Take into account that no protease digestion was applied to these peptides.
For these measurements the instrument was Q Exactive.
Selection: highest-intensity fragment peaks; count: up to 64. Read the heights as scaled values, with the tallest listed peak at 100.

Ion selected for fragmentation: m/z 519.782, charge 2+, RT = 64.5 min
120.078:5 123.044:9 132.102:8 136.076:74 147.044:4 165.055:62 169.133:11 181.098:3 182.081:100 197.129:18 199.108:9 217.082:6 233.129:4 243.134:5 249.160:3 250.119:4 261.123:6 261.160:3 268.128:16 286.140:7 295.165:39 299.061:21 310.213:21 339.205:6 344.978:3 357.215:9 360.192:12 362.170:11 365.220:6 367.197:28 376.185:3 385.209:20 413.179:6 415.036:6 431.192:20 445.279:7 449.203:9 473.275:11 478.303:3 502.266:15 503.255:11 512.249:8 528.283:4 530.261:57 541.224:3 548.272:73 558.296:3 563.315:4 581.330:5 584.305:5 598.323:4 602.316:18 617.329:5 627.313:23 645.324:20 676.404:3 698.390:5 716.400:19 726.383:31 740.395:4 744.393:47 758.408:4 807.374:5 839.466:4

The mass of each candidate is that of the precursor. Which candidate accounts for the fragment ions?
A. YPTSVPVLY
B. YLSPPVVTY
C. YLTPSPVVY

A

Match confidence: probable, 95%
Fragment ions: 136.076 immonium Y | 169.133 internal-VP-CO | 181.098 internal-PT-H2O | 182.081 y1 | 197.129 internal-VP | 199.108 internal-PT | 233.129 a2 | 261.123 b2 | 268.128 internal-PTS-H2O | 286.140 internal-PTS | 295.165 y2 | 310.213 internal-PVL | 362.170 b3 | 385.209 internal-PTSV | 431.192 b4-H2O | 449.203 b4 | 473.275 y4-H2O | 530.261 b5-H2O | 548.272 b5 | 581.330 internal-PTSVPV | 617.329 a6 | 627.313 b6-H2O | 645.324 b6 | 716.400 a7 | 726.383 b7-H2O | 744.393 b7 | 839.466 b8-H2O